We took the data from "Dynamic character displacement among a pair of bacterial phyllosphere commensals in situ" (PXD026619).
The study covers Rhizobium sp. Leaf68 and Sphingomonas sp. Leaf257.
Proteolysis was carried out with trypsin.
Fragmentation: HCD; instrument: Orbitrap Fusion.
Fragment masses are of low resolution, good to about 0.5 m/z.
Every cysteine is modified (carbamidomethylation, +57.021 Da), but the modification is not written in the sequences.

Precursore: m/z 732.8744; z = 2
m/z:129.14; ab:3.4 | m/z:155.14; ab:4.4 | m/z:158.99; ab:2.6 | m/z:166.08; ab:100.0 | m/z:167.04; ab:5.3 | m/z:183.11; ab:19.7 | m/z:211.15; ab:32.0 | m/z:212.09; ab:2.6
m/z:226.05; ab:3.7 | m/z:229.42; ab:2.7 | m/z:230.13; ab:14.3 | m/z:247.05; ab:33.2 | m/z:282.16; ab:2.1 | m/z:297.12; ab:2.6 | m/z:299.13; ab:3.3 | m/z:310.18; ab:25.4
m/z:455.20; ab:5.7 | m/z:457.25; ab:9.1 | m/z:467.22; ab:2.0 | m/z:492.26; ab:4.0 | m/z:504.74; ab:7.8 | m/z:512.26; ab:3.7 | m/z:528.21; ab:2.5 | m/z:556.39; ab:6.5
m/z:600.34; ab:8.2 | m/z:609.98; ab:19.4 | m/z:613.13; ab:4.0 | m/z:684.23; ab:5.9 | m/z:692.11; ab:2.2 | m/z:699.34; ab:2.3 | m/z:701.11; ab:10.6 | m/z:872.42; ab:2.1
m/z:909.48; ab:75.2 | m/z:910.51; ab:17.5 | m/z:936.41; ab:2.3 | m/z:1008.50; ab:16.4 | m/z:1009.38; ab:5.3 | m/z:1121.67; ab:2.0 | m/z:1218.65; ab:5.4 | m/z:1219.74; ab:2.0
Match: VM[Oxidation]PIVPQATSDYK
Chance of being right: 0.99
Not ruled out: nothing close
Elemental formula: C65H105N15O21S | Theoretical neutral mass: 1463.7330 Da | Error: +0.8 ppm | Matched intensity: 55% | Backbone bonds with an ion: 7 of 12 | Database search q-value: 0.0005 | Neutral mass: 1463.734 Da
Ion assignments: y1-H2O 129.14, b2-NH3 230.13, b2 247.05, y2 310.18, y8++ 455.20, b4 457.25, y9++ 504.74, y4 512.26, a5 528.21, b5 556.39, y11++ 609.98, y6 684.23, y8 909.48, y8 isotope 910.51, b9-NH3 936.41, y9 1008.50, y9 isotope 1009.38, y10 1121.67, y11 1218.65, y11 isotope 1219.74